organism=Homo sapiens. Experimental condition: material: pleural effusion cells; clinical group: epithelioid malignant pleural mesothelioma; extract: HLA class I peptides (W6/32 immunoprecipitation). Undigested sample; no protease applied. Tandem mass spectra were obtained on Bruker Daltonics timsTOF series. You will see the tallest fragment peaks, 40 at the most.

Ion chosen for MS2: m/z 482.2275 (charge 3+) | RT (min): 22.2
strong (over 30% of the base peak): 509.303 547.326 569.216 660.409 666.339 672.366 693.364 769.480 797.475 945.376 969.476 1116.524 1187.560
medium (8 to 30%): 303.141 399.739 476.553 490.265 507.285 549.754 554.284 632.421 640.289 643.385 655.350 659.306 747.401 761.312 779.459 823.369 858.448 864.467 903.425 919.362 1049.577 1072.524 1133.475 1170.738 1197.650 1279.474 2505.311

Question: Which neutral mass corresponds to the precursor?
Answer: 1443.661 Da, calculated as (m/z − 1.00728) × 3.

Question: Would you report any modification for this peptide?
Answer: No, there is none to report.

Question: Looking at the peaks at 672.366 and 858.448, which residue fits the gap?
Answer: The match is tryptophan (W): gap 186.082, residue mass 186.079.

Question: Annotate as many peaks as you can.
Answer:
| m/z | ion |
|---|---|
| 672.37 | y5 |
| 569.22 | b5-H2O |
| 969.48 | y7-H2O |
| 1187.56 | y9 |
| 509.30 | y4 |
| 1116.52 | y8 |
| 858.45 | y6 |
| 476.55 | parent-NH3^3 |
| 507.29 | internal YKSK |
| 640.29 | b10^2 |
| 1133.48 | b9-H2O |

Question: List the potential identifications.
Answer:
- QEAEEWYKSKF [99%]

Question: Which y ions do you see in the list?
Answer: y4, y5, y6, y8 and y9.